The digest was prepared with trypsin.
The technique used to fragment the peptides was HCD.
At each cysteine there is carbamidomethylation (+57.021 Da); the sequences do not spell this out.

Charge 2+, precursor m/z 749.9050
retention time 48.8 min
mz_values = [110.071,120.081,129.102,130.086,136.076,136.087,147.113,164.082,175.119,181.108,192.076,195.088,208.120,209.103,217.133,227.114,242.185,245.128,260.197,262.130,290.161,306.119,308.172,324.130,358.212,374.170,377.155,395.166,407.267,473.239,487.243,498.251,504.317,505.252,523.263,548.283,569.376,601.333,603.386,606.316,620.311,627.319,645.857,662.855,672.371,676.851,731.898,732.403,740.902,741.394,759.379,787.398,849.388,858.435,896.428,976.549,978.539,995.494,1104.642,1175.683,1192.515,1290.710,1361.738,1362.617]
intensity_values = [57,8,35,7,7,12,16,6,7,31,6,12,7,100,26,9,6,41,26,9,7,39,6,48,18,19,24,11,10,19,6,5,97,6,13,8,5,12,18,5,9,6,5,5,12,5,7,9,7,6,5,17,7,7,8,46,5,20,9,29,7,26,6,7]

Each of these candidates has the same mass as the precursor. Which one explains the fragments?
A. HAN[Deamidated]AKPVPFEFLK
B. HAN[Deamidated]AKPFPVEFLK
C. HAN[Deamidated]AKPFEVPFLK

C, namely HAN[Deamidated]AKPFEVPFLK. Ion matches (b and y): 15 for A, 15 for B and 20 for C.

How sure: very high, 99%
Marked peaks: 110.071 imm H, 120.081 imm F, 129.102 y1-H2O, 130.086 y1-NH3, 147.113 y1, 181.108 a2, 209.103 b2, 217.133 int PF-CO, 242.185 y2-H2O, 245.128 int PF, 260.197 y2, 306.119 b3-H2O, 324.130 b3, 358.212 int PFL, 374.170 int PFE, 377.155 b4-H2O, 395.166 b4, 407.267 y3, 473.239 int PFEV, 498.251 b9²⁺, 504.317 y4, 505.252 b5-H2O, 523.263 b5, 603.386 y5, 620.311 b6, 645.857 y11²⁺, 672.371 y12-H2O²⁺, 676.851 b12²⁺, 740.902 p-H2O²⁺, 741.394 p-NH3²⁺, 896.428 b8, 976.549 y8, 995.494 b9, 1104.642 y9, 1175.683 y10, 1290.710 y11, 1361.738 y12